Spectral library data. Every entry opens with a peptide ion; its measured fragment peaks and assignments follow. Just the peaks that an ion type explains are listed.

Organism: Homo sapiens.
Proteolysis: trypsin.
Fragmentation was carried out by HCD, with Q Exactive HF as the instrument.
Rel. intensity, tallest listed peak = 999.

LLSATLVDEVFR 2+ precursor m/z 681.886
120.081=144 [imm F]
175.119=145 [y1]
199.181=933 [a2]
227.176=357 [b2]
314.207=131 [b3]
665.327=188 [y5]
764.397=562 [y6]
877.479=388 [y7]
978.528=381 [y8]
1049.571=177 [y9]
1136.600=999 [y10]
Match confidence: confident

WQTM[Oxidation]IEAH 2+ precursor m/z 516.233
84.045=148 [imm E-18]
86.097=599 [imm L/I]
101.071=92 [imm Q]
102.055=121 [imm E]
110.072=289 [imm H]
156.077=557 [y1]
159.092=999 [imm W]
227.114=296 [y2]
249.090=58 [internal TM[Oxidation]]
298.118=162 [b2-17]
315.144=55 [b2]
356.155=99 [y3]
414.190=87 [y7-18^2+]
469.239=86 [y4]
616.280=41 [y5]
653.324=103 [y6-64]
717.325=132 [y6]
828.356=103 [y7-17]
Match confidence: confident

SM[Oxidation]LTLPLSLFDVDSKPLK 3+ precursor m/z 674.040
147.113=273 [y1]
171.077=215 [b2-64]
183.150=842 [internal LP-28]
211.144=405 [internal LP]
215.139=244 [internal LT]
235.075=782 [b2]
260.199=223 [y2]
280.165=254 [internal PLS-18]
298.175=411 [internal PLS]
357.249=999 [y3]
431.194=289 [b4-18]
572.378=334 [y5]
687.411=389 [y6]
729.916=925 [y13^2+]
786.473=336 [y7]
901.507=282 [y8]
1048.578=923 [y9]
1248.678=360 [y11]
1249.676=370 [y11 iso1]
Match confidence: confident